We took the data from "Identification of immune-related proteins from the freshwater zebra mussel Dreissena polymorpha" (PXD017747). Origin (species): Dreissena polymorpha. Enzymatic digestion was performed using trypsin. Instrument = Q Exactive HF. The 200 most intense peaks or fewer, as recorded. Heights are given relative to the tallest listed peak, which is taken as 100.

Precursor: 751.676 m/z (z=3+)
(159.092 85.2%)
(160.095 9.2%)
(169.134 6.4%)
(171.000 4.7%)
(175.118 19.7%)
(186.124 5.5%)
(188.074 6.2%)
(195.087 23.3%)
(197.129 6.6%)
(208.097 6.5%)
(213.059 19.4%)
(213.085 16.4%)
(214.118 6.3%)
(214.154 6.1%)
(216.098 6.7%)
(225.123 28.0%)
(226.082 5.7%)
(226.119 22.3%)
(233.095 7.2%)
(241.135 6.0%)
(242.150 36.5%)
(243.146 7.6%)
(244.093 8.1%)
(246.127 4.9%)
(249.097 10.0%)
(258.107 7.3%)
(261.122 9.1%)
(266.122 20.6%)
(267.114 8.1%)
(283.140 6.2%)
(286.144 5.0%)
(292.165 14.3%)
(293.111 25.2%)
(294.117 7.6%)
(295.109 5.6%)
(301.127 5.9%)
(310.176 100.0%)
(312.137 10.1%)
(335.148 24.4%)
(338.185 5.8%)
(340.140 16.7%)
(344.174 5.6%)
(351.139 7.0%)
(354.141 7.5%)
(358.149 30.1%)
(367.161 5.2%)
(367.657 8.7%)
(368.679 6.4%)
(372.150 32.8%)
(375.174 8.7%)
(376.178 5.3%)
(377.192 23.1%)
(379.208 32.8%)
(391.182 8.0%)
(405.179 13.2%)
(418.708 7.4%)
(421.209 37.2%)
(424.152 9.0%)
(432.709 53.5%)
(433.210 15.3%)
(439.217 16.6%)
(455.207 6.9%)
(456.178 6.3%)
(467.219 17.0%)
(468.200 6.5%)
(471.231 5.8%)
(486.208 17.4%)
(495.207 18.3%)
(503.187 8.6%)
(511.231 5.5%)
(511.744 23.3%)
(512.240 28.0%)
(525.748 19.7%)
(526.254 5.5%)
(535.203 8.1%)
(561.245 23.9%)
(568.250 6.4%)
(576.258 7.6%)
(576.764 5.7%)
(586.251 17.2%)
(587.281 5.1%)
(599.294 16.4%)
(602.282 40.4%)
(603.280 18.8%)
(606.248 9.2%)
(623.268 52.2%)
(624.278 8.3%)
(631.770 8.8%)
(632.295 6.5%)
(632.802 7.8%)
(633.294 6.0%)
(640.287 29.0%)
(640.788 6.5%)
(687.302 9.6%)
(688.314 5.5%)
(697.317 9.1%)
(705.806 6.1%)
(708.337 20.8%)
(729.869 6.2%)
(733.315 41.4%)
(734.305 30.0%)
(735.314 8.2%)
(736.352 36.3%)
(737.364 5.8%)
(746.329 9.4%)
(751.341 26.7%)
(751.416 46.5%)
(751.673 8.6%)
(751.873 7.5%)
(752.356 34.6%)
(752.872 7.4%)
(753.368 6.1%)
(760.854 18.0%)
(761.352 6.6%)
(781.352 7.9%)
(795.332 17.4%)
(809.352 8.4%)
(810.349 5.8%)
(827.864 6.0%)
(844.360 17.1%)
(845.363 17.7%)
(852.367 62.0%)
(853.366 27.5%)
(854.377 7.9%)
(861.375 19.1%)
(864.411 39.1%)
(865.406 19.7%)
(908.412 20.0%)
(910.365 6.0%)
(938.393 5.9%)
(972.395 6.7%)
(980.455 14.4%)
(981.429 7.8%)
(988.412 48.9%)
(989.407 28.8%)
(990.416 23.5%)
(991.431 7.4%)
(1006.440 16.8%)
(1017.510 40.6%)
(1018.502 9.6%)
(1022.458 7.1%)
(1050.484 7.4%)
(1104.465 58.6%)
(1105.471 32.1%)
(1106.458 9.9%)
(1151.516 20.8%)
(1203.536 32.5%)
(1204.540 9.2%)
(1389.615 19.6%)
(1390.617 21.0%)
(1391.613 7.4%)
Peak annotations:
310.176: y2
439.217: y3
602.282: y4
733.315: y5
367.161: y5²⁺
861.375: y6
1104.465: y8
1203.536: y9
1389.615: y10
827.864: y12²⁺
1006.440: y15²⁺
242.150: b2
379.208: b3
599.294: b5
736.352: b6
368.679: b6²⁺
864.411: b7
432.709: b7²⁺
1050.484: b8
525.748: b8²⁺
760.854: b12²⁺
292.165: y2-H2O
421.209: y3-H2O
844.360: y6-NH3
225.123: b2-NH3
688.314: b11-NH3²⁺
214.154: a2
751.673: precursor³⁺
186.124: internal VN-CO
195.087: internal HG
214.118: internal VN
216.098: internal NE-CO
226.082: internal NE-H2O
244.093: internal NE
258.107: internal EQ
266.122: internal QH
267.114: internal MY-CO
293.111: internal YE
295.109: internal MY
301.127: internal YH
354.141: internal NEQ-H2O
358.149: internal HGY
372.150: internal NEQ
424.152: internal MYE
456.178: internal YEY
486.208: internal QHGY
495.207: internal HGYH
159.092: W immonium
160.095: W immonium M+1
294.117: internal YE M+1
433.210: b7²⁺ M+1
526.254: b8²⁺ M+1
761.352: b12²⁺ M+1
845.363: y6-NH3 M+1
1105.471: y8 M+1
1204.540: y9 M+1
1390.617: y10 M+1
1391.613: y10 M+2
Rank 1: IQHGYHQWVNEQMYEYK
Assignment confidence: 99%
Competing matches: n/a
Molecular formula: C103H141N27O29S
Observed mass: 2252.006 Da
Order not fixed by the main ion series: I1-Q2, G4-Y5, N10-E11, Y16-K17